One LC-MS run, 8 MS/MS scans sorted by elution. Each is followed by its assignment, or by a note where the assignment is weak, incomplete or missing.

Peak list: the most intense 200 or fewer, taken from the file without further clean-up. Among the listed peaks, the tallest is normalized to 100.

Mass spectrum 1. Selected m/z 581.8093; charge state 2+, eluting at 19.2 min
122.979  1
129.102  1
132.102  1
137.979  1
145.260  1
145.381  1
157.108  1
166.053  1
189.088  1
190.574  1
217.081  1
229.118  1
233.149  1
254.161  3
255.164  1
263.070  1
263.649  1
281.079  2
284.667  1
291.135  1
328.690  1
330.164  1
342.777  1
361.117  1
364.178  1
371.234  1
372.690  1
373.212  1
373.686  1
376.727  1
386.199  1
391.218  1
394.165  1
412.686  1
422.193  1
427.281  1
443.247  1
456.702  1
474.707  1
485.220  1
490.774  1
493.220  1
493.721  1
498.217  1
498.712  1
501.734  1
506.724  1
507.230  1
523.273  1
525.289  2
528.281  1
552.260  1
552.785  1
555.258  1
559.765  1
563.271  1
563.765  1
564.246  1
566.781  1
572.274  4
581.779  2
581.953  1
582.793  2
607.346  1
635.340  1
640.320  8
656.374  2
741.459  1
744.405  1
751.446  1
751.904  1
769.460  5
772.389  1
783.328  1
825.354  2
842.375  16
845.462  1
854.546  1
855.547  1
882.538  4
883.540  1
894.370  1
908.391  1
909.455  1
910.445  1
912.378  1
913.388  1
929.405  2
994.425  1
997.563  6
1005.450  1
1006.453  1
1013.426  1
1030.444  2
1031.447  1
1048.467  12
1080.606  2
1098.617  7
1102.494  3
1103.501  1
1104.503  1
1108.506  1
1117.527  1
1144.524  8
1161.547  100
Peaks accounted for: y1 +M[+15.9949] at 166.05, y2 +D at 281.08, y3 +L at 394.17, y5 +KI at 635.34, y7 +HH at 909.46, b2 +RP at 254.16, b3 +H at 391.22, b4 +H at 528.28, b5 +K at 656.37, b5(2+) at 328.69, b6 +I at 769.46, b7 +L at 882.54, b8 +D at 997.56, y2-CH4SO at 217.08, y2-H2O at 263.07, y3-CH4SO at 330.16, y4-CH4SO at 443.25, y7-CH4SO at 845.46, b3-H2O at 373.21, b6-H2O at 751.45, b8-NH3(2+) at 490.77, a6 at 741.46, a7 at 854.55, b2 M+1 at 255.16, a7 M+1 at 855.55, b7 M+1 at 883.54
Sequences that fit: {"RPHHKILDM[+15.9949]": 0.90}
Molecular formula: C50H83N17O13S | Backbone bonds with an ion: 7 of 8
Probably mixed in: RPRDDSDSTL [z=2] - y1 at 132.10, y2 at 233.15, b4 at 525.29, b7 at 842.38, y8 at 908.39, b8 at 929.41, y9 at 1005.45

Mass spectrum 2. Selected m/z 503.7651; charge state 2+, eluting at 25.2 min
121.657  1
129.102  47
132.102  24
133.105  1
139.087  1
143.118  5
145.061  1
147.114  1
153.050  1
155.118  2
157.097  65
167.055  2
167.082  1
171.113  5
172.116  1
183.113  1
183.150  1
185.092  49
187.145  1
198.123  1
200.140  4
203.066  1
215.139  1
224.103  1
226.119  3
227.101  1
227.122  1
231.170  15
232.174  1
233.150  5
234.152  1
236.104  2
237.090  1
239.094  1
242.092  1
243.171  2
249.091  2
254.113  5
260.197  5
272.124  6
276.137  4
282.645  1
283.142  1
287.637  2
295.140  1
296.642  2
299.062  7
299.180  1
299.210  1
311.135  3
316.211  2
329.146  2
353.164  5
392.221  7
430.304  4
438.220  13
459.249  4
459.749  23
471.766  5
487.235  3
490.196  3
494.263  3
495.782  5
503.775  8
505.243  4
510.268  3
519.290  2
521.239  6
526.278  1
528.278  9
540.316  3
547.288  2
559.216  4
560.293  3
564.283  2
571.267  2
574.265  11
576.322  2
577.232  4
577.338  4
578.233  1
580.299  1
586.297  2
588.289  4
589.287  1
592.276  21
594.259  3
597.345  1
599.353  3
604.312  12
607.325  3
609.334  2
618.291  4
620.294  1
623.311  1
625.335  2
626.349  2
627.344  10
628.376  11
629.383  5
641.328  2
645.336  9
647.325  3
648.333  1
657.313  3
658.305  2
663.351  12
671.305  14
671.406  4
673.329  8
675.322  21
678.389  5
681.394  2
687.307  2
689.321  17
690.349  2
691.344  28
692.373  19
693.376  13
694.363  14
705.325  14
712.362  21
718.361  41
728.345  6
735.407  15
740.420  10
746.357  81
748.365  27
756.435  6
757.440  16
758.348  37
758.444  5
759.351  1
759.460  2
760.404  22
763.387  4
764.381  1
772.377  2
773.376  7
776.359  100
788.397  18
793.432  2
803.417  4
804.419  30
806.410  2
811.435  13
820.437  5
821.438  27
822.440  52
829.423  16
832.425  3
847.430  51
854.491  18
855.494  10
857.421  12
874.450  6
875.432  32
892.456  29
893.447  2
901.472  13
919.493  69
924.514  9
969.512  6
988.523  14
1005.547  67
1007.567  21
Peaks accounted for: y1 +L at 132.10, y2 +V at 231.17, y4 +KA at 430.30, y5 +M[+15.9949] at 577.34, y6 +T at 678.39, y7 +G at 735.41, y8 +S at 822.44, y9 +P at 919.49, b2 +SP at 185.09, b3 +S at 272.12, b4 +G at 329.15, b6 +TM[+15.9949] at 577.23, b7 +K at 705.33, b7(2+) at 353.16, b8 +A at 776.36, b9 +V at 875.43, b9(2+) at 438.22, y7-CH4SO at 671.41, y8-CH4SO at 758.44, y8-H2O at 804.42, y9-CH4SO at 855.49, y9-H2O at 901.47, b2-H2O at 167.08, b3-H2O at 254.11, b4-H2O at 311.14, b6-H2O at 559.22, b7-CH4SO at 641.33, b7-H2O at 687.31, b8-CH4SO at 712.36, b8-H2O at 758.35, b9-CH4SO at 811.44, b9-H2O at 857.42, a2 at 157.10, a8 at 748.37, a9 at 847.43, precursor-CH4SO(2+) at 471.77, int. KAV at 299.21, int. PSGTM[+15.9949] at 490.20, int. PSGTM[+15.9949]K at 618.29, y1 M+1 at 133.11, y2 M+1 at 232.17, b6 M+1 at 578.23, b8-H2O M+1 at 759.35
Sequences that fit: {"SPSGTM[+15.9949]KAVL": 0.99}
Molecular formula: C42H75N11O15S | Backbone bonds with an ion: 9 of 9

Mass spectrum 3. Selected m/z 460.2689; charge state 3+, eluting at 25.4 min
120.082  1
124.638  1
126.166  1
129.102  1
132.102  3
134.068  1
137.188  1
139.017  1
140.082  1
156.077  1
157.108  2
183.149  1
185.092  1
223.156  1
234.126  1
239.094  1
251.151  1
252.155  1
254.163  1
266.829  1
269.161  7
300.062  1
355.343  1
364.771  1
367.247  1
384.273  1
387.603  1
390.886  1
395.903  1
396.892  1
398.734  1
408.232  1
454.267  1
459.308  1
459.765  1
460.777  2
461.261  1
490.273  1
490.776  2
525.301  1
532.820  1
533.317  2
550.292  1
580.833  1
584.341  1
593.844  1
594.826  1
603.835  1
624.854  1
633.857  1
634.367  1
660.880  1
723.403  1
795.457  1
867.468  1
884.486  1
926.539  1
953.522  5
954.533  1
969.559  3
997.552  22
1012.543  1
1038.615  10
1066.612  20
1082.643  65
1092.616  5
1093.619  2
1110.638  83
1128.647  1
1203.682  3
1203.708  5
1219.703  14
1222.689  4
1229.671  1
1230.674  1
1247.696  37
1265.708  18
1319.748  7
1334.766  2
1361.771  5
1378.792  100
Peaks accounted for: y1 +L at 132.10, y2 +H at 269.16, y5 +TTI at 584.34, y9 at 1012.54, y11 +PI at 1222.69, y11(3+) at 408.23, b2 +RP at 254.16, b3 +I at 367.25, b7 at 795.46, b9 +TT at 997.55, b10 +I at 1110.64, b11 +H at 1247.70, y2-H2O at 251.15, y8-NH3 at 867.47, b9-H2O(2+) at 490.27, a9 at 969.56, a10 at 1082.64, a11 at 1219.70, precursor-H2O(3+) at 454.27, precursor at 1378.79, y2-H2O M+1 at 252.16
Sequences that fit: {"RPIQGSRTTIHL": 0.90}
Molecular formula: C59H103N21O17 | Backbone bonds with an ion: 7 of 11

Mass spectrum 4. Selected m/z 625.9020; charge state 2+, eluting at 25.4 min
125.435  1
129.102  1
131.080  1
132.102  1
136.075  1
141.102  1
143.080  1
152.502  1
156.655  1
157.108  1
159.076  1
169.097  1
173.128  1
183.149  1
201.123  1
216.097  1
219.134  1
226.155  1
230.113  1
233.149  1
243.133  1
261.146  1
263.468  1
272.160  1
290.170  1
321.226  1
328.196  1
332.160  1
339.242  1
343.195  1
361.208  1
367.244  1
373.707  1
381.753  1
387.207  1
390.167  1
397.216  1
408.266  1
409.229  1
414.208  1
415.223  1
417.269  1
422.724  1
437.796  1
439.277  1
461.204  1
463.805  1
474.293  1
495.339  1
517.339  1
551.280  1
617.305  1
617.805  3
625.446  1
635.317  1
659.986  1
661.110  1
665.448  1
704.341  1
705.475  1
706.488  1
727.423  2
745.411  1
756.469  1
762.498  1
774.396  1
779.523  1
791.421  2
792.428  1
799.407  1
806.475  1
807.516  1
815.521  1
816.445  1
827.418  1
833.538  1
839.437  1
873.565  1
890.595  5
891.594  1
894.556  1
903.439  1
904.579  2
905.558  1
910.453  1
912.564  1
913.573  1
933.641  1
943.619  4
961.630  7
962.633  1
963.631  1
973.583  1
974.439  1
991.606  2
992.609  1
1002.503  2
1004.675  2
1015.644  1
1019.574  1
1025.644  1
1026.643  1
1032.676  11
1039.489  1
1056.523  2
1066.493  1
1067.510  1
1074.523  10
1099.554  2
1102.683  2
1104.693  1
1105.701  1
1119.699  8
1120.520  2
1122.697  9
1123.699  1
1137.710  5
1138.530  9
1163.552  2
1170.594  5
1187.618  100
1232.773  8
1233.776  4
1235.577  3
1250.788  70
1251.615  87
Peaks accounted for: y1 +L at 132.10, y2 +S at 219.13, y3 +A at 290.17, y4 +A at 361.21, y9 at 912.56, y10 +L at 1025.64, y11 +P at 1122.70, b2 +KP at 226.16, b3 +L at 339.24, b4 +R at 495.34, b6 +PL at 705.48, b7 +G at 762.50, b7(2+) at 381.75, b8 +K at 890.60, b9 +A at 961.63, b10 +A at 1032.68, b11 +S at 1119.70, y2-H2O at 201.12, y3-H2O at 272.16, y4-H2O at 343.20, y9-H2O at 894.56, y11-H2O at 1104.69, b3-H2O at 321.23, b8-NH3 at 873.57, b9-H2O at 943.62, b10-NH3 at 1015.64, a9 at 933.64, a10 at 1004.68, precursor at 1250.79, b8 M+1 at 891.59, y9 M+1 at 913.57, b9 M+1 at 962.63, y10 M+1 at 1026.64, y11-H2O M+1 at 1105.70, y11 M+1 at 1123.70
Sequences that fit: {"KPLRPLGKAASL": 0.90}
Molecular formula: C57H103N17O14 | Backbone bonds with an ion: 10 of 11

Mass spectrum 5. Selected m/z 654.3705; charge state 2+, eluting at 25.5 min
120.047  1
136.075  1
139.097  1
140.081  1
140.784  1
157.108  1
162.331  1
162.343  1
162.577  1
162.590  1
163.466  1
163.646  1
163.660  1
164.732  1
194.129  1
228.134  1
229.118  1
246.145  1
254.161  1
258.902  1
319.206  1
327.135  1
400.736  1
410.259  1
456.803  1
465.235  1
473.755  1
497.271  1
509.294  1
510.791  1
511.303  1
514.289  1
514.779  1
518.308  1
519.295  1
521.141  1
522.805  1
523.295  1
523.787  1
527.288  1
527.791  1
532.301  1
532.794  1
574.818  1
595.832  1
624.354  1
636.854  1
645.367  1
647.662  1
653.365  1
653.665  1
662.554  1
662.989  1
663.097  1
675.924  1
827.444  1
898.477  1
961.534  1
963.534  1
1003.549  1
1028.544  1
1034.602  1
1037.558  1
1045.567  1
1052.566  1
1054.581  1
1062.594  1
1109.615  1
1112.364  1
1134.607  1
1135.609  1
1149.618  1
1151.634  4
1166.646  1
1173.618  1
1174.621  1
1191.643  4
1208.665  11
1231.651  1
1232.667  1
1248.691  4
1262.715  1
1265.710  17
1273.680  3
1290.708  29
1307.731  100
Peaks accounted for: y2 +QV at 246.15, y6 at 827.44, y7 +A at 898.48, y8 +R at 1054.58, y8(2+) at 527.79, y9 +P at 1151.63, b2 +RP at 254.16, b3 +R at 410.26, b5(2+) +AR at 319.21, b6(2+) +Y at 400.74, b7 +Y at 963.53, b8 +V at 1062.59, b9(2+) +Q at 595.83, y2-H2O at 228.13, y2-NH3 at 229.12, y8-NH3 at 1037.56, y9-NH3 at 1134.61, b7-NH3(2+) at 473.76, b8-NH3 at 1045.57, b8-H2O(2+) at 522.81, b8-NH3(2+) at 523.30, b9-NH3 at 1173.62, a8 at 1034.60, precursor-H2O(2+) at 645.37, precursor at 1307.73, imm(Y) at 136.08, y9-NH3 M+1 at 1135.61, b9-NH3 M+1 at 1174.62
Sequences that fit: {"RPRARYYVQV": 0.60}

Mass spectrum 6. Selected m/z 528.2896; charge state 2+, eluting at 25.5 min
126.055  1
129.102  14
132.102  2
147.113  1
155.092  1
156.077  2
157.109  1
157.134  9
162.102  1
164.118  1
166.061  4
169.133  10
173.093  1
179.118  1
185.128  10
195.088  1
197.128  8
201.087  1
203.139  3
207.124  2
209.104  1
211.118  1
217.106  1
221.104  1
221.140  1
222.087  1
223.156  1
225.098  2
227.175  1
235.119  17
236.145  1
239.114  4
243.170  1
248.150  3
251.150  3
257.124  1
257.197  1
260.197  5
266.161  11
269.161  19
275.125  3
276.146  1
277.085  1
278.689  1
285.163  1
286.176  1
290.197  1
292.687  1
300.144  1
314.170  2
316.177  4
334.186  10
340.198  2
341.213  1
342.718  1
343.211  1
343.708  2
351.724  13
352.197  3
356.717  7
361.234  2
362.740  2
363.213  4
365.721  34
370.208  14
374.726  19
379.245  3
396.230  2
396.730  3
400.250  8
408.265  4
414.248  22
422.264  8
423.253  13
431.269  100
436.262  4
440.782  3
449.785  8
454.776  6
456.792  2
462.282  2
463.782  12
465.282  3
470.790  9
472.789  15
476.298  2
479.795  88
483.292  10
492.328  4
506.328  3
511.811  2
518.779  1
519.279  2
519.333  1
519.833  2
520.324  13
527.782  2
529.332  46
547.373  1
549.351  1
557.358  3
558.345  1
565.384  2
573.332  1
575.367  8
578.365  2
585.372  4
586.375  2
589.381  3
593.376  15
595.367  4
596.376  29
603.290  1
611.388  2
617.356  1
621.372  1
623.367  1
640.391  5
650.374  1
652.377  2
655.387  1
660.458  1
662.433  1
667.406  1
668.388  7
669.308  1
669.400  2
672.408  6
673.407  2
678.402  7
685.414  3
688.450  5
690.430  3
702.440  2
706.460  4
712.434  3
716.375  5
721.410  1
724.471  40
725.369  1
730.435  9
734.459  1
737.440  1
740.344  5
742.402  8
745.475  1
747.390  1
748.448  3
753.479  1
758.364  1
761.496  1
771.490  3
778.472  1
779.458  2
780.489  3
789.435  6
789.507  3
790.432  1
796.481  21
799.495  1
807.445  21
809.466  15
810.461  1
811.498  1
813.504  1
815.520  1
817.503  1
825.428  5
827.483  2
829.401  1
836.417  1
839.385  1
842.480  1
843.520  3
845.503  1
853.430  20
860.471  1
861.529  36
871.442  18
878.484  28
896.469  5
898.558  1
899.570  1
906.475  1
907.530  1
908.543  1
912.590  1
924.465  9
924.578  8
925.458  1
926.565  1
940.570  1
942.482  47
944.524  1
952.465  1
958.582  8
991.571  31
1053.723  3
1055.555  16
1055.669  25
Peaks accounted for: y1 +L at 132.10, y2 +A at 203.14, y3 +H at 340.20, y5 +VR at 595.37, y6 +M[+15.9949] at 742.40, y7 +E at 871.44, y8 +A at 942.48, b2 +IA at 185.13, b3 +E at 314.17, b6 +M[+15.9949]VR at 716.38, b7 +H at 853.43, b8 +A at 924.47, y6-CH4SO at 678.40, y6-NH3 at 725.37, y7-CH4SO at 807.45, y8-CH4SO at 878.48, b6-CH4SO at 652.38, b7-CH4SO at 789.44, b8-CH4SO at 860.47, a2 at 157.13, a3 at 286.18, precursor-H2O(2+) at 519.28, b7-CH4SO M+1 at 790.43
Sequences that fit: {"IAEM[+15.9949]VRHAL": 0.90}
Molecular formula: C45H78N14O13S | Backbone bonds with an ion: 7 of 8
Probably mixed in: RPAFPVKKL [z=2] - y2 at 260.20, b6 at 668.39, b7 at 796.48, y8 at 899.57, b8 at 924.58

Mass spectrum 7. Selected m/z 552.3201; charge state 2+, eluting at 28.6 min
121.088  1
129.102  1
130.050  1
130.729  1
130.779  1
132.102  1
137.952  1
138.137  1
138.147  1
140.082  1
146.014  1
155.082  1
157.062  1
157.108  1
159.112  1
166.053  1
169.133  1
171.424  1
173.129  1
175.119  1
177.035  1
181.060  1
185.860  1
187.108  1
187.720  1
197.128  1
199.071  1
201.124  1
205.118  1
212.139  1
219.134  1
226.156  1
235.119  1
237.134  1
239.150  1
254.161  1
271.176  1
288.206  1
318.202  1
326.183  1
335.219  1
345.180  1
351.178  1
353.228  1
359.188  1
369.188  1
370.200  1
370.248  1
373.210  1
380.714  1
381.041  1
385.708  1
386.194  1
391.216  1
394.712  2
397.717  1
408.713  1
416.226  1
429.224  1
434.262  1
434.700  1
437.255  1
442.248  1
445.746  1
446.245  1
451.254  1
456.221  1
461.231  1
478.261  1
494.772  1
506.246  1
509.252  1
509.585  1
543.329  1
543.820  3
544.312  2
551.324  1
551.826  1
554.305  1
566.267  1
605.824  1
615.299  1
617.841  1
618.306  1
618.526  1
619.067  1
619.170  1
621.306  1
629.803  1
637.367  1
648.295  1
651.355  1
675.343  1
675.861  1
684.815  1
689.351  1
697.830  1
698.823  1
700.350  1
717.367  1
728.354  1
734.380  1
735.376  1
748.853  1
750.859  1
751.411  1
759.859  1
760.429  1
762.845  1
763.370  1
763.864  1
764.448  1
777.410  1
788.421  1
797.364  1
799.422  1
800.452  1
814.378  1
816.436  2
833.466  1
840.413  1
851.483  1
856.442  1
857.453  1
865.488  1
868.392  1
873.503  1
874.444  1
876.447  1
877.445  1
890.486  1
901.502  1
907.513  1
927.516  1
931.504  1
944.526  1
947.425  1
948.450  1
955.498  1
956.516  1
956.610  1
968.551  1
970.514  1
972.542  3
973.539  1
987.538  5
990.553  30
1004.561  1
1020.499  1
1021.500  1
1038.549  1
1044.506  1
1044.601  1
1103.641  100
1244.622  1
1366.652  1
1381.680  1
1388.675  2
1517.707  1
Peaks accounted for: y1 +L at 132.10, y2 +R at 288.21, y5 +SYV at 637.37, y6 +N at 751.41, y7 +R at 907.51, y8 +P at 1004.56, b2 +VP at 197.13, b3 +R at 353.23, b5 +NS at 554.31, b6 +Y at 717.37, b6(2+) at 359.19, b7 +V at 816.44, b8 +R at 972.54, y2-NH3 at 271.18, y3-NH3 at 370.25, y6-NH3 at 734.38, y7-NH3 at 890.49, y7-NH3(2+) at 445.75, y8-NH3 at 987.54, b3-H2O at 335.22, b8-NH3(2+) at 478.26, a2 at 169.13, b8 M+1 at 973.54
Sequences that fit: {"VPRNSYVRL": 0.90}
Molecular formula: C49H82N16O13 | Backbone bonds with an ion: 8 of 8

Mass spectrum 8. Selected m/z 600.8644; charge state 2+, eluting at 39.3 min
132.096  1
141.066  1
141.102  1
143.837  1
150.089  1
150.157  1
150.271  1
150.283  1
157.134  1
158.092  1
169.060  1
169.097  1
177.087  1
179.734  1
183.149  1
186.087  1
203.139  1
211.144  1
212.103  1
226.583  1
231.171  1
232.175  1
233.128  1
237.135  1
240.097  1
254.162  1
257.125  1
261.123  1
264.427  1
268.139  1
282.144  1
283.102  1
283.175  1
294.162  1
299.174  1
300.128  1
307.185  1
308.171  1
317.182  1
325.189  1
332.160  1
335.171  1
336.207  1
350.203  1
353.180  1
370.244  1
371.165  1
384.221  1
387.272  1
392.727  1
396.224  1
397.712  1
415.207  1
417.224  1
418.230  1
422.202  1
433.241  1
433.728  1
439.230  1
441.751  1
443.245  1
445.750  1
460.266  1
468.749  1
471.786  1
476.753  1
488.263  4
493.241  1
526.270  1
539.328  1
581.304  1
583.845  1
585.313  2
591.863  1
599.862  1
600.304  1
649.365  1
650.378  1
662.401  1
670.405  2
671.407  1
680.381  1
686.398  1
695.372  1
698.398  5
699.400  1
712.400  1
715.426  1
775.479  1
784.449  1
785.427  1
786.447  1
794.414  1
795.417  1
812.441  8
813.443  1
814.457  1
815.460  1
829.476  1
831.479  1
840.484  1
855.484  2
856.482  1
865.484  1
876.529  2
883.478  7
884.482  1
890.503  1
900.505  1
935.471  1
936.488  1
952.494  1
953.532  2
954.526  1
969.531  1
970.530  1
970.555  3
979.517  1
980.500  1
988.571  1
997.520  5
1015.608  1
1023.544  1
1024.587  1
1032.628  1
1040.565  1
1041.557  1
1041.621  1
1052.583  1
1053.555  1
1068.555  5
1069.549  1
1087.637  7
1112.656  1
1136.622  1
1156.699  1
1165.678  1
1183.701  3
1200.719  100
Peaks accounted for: y2 +VL at 231.17, y3 +R at 387.27, y5 +FQ at 662.40, y6 +I at 775.48, y7 +T at 876.53, y8 +R at 1032.63, b2 +AP at 169.10, b5 +RTI at 539.33, b6 +F at 686.40, b7 +Q at 814.46, b8 +R at 970.56, y3-NH3 at 370.24, y8-NH3 at 1015.61, y9-NH3 at 1112.66, b3-H2O at 307.19, b3-NH3 at 308.17, b8-NH3 at 953.53, b9-NH3 at 1052.58, a2 at 141.10, precursor-H2O(2+) at 591.86, precursor at 1200.72, y2 M+1 at 232.18, b7 M+1 at 815.46
Sequences that fit: {"APRTIFQRVL": 0.60}
Probably mixed in: RPYAPINANAI [z=2] - y2 at 203.14, b2 at 254.16, y3 at 317.18, b3 at 417.22, b4 at 488.26, b5 at 585.31, b6 at 698.40, y7 at 712.40, b7 at 812.44, b8 at 883.48, b9 at 997.52, b10 at 1068.56

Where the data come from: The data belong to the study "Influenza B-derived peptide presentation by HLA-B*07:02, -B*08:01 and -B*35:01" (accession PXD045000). Sample species: Homo sapiens. Sample conditions: strain: C1R.B*07:02; material: B-lymphoblastoid cells; genotype: transfected with HLA-B*07:02; treatment: uninfected; extract: HLA class I peptides immunopurified with W6/32 antibody; fraction: pool 5. These are peptides measured without any protease digest. The instrument was Q Exactive.